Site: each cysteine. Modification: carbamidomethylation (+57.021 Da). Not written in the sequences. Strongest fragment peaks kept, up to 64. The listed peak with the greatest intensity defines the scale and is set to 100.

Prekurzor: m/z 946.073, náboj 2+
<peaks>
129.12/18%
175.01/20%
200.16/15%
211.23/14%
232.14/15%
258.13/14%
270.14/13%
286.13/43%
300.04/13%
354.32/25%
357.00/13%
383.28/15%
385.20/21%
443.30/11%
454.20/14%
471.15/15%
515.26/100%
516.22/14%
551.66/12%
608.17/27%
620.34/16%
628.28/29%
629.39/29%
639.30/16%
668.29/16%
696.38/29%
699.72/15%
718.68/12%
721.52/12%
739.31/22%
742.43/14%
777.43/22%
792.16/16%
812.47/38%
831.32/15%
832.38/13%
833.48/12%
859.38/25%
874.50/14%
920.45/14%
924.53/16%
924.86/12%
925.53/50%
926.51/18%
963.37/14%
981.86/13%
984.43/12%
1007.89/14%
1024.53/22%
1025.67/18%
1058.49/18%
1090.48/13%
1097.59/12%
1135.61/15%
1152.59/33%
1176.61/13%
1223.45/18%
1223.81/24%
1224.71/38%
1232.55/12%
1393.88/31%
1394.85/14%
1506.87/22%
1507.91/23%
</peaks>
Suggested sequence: DGIVIGLAQVLALIPGVSR
Assignment confidence: very high, 99%
Mods: none
Calculated monoisotopic mass: 1890.1302 Da
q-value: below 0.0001
From protein: Undecaprenyl-diphosphatase (uppP, Q10VH5)
Location: 187-205
Organism: Trichodesmium erythraeum
Ions assigned:
<peaks>
129.12/18% ?
175.01/20% y1+
200.16/15% ?
211.23/14% ?
232.14/15% ?
258.13/14% a3+
270.14/13% ?
286.13/43% b3+
300.04/13% ?
354.32/25% ?
357.00/13% ?
383.28/15% ?
385.20/21% b4+
443.30/11% ?
454.20/14% ?
471.15/15% ?
515.26/100% y5+
516.22/14% y5+ 13C
551.66/12% ?
608.17/27% ?
620.34/16% ?
628.28/29% y6+
629.39/29% ?
639.30/16% ?
668.29/16% b7+
696.38/29% ?
699.72/15% ?
718.68/12% ?
721.52/12% b8-H2O+
739.31/22% b8+
742.43/14% ?
777.43/22% ?
792.16/16% ?
812.47/38% y8+
831.32/15% ?
832.38/13% ?
833.48/12% ?
859.38/25% ?
874.50/14% ?
920.45/14% ?
924.53/16% ?
924.86/12% ?
925.53/50% y9+
926.51/18% y9+ 13C
963.37/14% ?
981.86/13% ?
984.43/12% ?
1007.89/14% ?
1024.53/22% y10+
1025.67/18% y10+ 13C
1058.49/18% ?
1090.48/13% ?
1097.59/12% ?
1135.61/15% y11-NH3+
1152.59/33% y11+
1176.61/13% ?
1223.45/18% ?
1223.81/24% y12+
1224.71/38% ?
1232.55/12% ?
1393.88/31% y14+
1394.85/14% y14+ 13C
1506.87/22% y15+
1507.91/23% y15+ 13C
</peaks>

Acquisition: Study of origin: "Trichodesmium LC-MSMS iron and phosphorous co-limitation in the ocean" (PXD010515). Taxon: Trichodesmium erythraeum IMS101. Conditions of this sample: strain: IMS101. The digest was prepared with trypsin. Run on Orbitrap Fusion. Expect fragment mass errors of up to 0.5 m/z.